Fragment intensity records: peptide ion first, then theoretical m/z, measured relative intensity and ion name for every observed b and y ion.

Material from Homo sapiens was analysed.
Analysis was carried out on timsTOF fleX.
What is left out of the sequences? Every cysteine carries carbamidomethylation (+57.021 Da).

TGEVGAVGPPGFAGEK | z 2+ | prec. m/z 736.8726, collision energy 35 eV
387.187 80 b_4+
671.336 91 b_8+
859.431 22 y_9+
922.463 89 b_11+
958.499 100 y_10+
1029.536 80 y_11+
1086.558 26 y_12+

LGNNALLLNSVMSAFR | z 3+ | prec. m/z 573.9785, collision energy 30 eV
583.320 100 b_6+
611.297 76 y_5+
911.440 76 y_8+
1010.563 54 b_10+
1024.524 70 y_9+
1137.609 36 y_10+

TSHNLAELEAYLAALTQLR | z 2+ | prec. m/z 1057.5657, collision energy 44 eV
753.353 29 b_7+
772.468 15 y_7+
866.437 38 b_8+
885.552 31 y_8+
995.479 34 b_9+
1048.615 34 y_9+
1066.516 100 b_10+
1119.652 56 y_10+